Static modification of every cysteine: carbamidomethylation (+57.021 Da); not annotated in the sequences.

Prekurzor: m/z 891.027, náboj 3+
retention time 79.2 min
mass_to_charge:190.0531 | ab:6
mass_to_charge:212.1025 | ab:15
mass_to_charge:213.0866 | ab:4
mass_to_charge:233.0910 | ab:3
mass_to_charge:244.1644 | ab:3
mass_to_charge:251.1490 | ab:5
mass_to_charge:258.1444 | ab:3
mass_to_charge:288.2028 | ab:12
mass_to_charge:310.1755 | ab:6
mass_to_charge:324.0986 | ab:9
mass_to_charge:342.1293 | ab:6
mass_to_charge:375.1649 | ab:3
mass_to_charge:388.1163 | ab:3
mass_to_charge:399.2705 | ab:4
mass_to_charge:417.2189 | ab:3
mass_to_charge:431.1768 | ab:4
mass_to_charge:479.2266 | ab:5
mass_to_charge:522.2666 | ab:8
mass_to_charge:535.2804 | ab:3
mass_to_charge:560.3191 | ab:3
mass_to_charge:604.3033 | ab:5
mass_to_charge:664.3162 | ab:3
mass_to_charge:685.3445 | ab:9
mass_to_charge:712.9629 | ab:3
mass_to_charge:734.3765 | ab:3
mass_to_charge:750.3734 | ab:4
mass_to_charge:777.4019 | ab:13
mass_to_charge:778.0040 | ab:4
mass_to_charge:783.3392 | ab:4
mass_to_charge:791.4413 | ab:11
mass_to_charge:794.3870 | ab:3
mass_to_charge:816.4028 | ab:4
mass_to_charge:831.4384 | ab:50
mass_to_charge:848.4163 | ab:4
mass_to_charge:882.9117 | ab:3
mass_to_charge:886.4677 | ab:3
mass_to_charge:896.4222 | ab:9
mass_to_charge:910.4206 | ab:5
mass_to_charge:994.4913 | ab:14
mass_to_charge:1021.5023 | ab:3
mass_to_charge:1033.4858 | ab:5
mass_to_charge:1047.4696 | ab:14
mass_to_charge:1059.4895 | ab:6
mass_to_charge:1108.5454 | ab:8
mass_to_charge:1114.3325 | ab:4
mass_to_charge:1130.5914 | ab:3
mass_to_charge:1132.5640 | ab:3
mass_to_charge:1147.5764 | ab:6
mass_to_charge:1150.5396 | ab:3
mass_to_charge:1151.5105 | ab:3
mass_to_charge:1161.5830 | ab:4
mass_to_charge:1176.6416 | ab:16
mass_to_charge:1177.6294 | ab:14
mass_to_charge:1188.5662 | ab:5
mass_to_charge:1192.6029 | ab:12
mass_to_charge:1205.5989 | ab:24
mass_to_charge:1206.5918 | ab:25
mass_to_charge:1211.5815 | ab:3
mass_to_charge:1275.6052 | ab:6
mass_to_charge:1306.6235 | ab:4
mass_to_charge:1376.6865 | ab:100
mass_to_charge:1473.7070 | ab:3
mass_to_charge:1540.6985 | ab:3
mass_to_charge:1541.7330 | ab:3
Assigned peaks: y2+ at 310.1755, b2+ at 324.0986, internal-PNY at 375.1649, internal-PSSHL at 522.2666, y4+ at 560.3191, y6+ at 734.3765, y7+ at 831.4384, y8+ at 994.4913, y9+ at 1108.5454, y10-NH3+ at 1188.5662, y10+ at 1205.5989, y10+ isotope at 1206.5918, y11+ at 1306.6235
Candidate: YCSCGDEDGSYATPNYPSSHLYK
P(correct): 90%
Alternatives: none
Mods: only the fixed ones; Theoretical neutral mass: 2670.0639 Da; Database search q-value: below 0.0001; Taxon: Schistosoma mansoni; Observed mass: 2670.059 Da

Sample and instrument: Organism(s): Schistosoma mansoni. The sample: material: male posterior third (back end); time: adult, 45 days after mouse infection; sex: male. The digest was prepared with trypsin.